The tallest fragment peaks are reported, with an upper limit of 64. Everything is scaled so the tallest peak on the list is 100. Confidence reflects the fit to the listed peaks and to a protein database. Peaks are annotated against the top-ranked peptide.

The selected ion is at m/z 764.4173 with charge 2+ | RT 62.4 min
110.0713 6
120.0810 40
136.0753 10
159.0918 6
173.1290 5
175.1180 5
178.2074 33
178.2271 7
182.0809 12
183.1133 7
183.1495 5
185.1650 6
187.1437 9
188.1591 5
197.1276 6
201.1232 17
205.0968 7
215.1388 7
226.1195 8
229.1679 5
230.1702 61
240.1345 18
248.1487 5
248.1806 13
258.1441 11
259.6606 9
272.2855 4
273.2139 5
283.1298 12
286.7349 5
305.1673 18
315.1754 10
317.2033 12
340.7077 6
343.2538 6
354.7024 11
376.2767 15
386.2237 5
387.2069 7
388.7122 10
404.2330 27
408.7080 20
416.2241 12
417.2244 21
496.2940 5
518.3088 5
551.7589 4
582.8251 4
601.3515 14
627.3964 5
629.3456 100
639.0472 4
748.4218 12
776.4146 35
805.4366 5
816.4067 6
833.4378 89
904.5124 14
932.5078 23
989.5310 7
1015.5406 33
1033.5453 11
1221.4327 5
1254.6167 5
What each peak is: 182.0809 is y1; 283.1298 is y2; 317.2033 is b1; 404.2330 is b2; 629.3456 is b4; 776.4146 is b5; 833.4378 is b6; 932.5078 is b7; 1033.5453 is b8; 386.2237 is b2-H2O; 816.4067 is b6-NH3; 1015.5406 is b8-H2O; 601.3515 is a4; 748.4218 is a5; 805.4366 is a6; 904.5124 is a7; 173.1290 is internal VT-CO; 183.1133 is internal VT-H2O; 187.1437 is internal TL-CO; 197.1276 is internal TL-H2O; 201.1232 is internal VT; 205.0968 is internal FG; 215.1388 is internal TL; 226.1195 is internal PQ; 240.1345 is internal GVT-H2O; 258.1441 is internal GVT; 120.0810 is F immonium; 136.0753 is Y immonium; 230.1702 is cleaved tag
Call: [TMT6plex]-SSPQFGVTLVTY [high, 99%]
Elemental formula: C68[13C]4H111N14[15N]O21
Precursor error: +1.1 ppm
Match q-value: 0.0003
Source protein: Electrogenic aspartate/glutamate antiporter SLC25A12, mitochondrial (Slc25a12, Q8BH59)
Taxon: Mus musculus
Measured neutral mass: 1526.820 Da
Peptide ends: one end was not made by the enzyme
Order taken from the database: P3-Q4, L9-V10

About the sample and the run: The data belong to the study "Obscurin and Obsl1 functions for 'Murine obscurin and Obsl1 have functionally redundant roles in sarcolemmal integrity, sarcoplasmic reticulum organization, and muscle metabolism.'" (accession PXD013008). Species of origin: Mus musculus. The study asks what unique and redundant roles obscurin and its homolog Obsl1 play in skeletal muscle, using obscurin knockout, muscle-specific Obsl1 knockout and double knockout mice. Tibialis anterior and soleus muscle proteomes were compared between control and knockout genotypes using isobaric labelling with all genotypes multiplexed in one set per muscle. Sample details: run type: fraction series; material: soleus muscle. The protein sample was treated with trypsin for digestion. Measured on LTQ Orbitrap Elite (HCD).